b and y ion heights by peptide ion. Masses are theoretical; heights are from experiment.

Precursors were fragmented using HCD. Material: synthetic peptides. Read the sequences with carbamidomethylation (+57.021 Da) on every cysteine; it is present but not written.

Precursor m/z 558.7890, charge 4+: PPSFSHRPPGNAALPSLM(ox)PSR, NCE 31
```text
658.828 [100] b13^2+
715.370 [46] b14^2+
623.310 [42] b12^2+
402.208 [36] y7^2+
803.408 [31] y7
359.204 [31] y3
587.791 [25] b11^2+
706.355 [15] y6
415.876 [15] b12^3+
506.239 [14] y4
175.119 [10] y1
807.413 [10] b16^2+
619.323 [8] y5
392.197 [5] b11^3+
809.405 [4] b7
180.106 [3] y3^2+
863.955 [3] b17^2+
712.365 [3] y20^3+
712.372 [3] y14^2+
439.555 [3] b13^3+
625.317 [2] b18^3+
1316.649 [2] b13
916.492 [2] y8
477.249 [2] b14^3+
262.151 [2] y2
576.306 [2] b17^3+
282.145 [1] b3
310.165 [1] y5^2+
494.268 [1] y9^2+
405.206 [1] b7^2+
253.623 [1] y4^2+
```

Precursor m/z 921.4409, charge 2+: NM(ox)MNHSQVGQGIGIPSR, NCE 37
```text
359.204 [100] y3
884.495 [95] y9
1198.654 [93] y12
175.119 [67] y1
983.563 [40] y10
1111.622 [38] y11
262.086 [36] b2
1335.713 [31] y13
529.309 [30] y5
699.415 [23] y7
1449.756 [22] y14
```

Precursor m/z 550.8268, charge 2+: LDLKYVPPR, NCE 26
```text
631.356 [100] y5
436.771 [71] y7^2+
369.224 [52] y3
468.293 [30] y4
732.429 [19] b6
380.229 [18] y6^2+
633.361 [15] b5
494.285 [15] y8^2+
759.451 [15] y6
229.118 [9] b2
470.297 [9] b4
342.202 [7] b3
872.535 [6] y7
175.119 [2] y1
272.172 [1] y2
```

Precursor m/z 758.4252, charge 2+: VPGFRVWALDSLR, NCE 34
```text
375.235 [100] y3
1141.615 [61] b10
175.119 [42] y1
860.462 [18] y7
959.531 [16] y8
708.891 [16] y12^2+
557.319 [10] b5
674.383 [10] y6
1341.731 [10] b12
1228.647 [8] b11
660.365 [6] y11^2+
288.203 [6] y2
1026.588 [6] b9
490.262 [5] y4
571.311 [5] b10^2+
197.128 [4] b2
842.467 [3] b7
913.504 [3] b8
656.388 [3] b6
603.346 [3] y5
558.320 [3] y9^2+
254.150 [3] b3
631.854 [2] y10^2+
```

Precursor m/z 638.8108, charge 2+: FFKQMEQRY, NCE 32
```text
854.383 [100] y6
726.324 [63] y5
982.477 [59] y7
491.742 [40] y7^2+
466.241 [26] y3
595.283 [18] y4
565.277 [13] y8^2+
551.298 [10] b4
295.144 [7] b2
1129.546 [6] y8
338.182 [4] y2
182.081 [3] y1
423.239 [2] b3
548.274 [2] b8^2+
682.338 [1] b5
```

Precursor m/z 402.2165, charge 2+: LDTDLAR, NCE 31
```text
575.315 [100] y5
690.342 [87] y6
359.240 [63] y3
474.267 [25] y4
175.119 [24] y1
229.118 [23] b2
246.156 [10] y2
330.166 [5] b3
445.193 [3] b4
288.161 [1] y5^2+
```

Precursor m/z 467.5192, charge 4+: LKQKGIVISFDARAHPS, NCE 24
```text
319.672 [100] y6^2+
615.366 [44] b11^2+
550.778 [42] y10^2+
203.103 [39] y2
494.236 [30] y9^2+
555.658 [28] b15^3+
585.328 [18] y16^3+
600.312 [18] y11^2+
384.261 [16] b7^2+
542.630 [14] y15^3+
440.803 [9] b8^2+
334.726 [8] b6^2+
764.454 [6] b14^2+
242.186 [5] b2
767.514 [5] b7
668.445 [5] b6
484.319 [4] b9^2+
400.544 [4] y11^3+
685.365 [3] y13^2+
450.720 [3] y8^2+
106.050 [3] y1
498.340 [3] b4
555.361 [2] b5
367.521 [2] y10^3+
880.598 [2] b8
656.854 [2] y12^2+
249.674 [1] b4^2+
278.184 [1] b5^2+
987.464 [1] y9
509.972 [1] b14^3+
438.238 [1] y12^3+
```

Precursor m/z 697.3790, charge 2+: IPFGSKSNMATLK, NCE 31
```text
640.837 [100] y12^2+
1183.614 [15] y11
1036.546 [14] y10
592.311 [14] y11^2+
147.113 [11] y1
211.144 [10] b2
764.397 [7] y7
260.197 [7] y2
518.776 [5] y10^2+
1134.561 [5] b11
361.245 [4] y3
892.492 [4] y8
979.524 [3] y9
1280.667 [3] y12
358.213 [2] b3
567.784 [2] b11^2+
1247.645 [2] b12
1033.514 [1] b10
415.234 [1] b4
962.476 [1] b9
630.361 [1] b6
432.282 [1] y4
677.365 [1] y6
563.322 [1] y5
```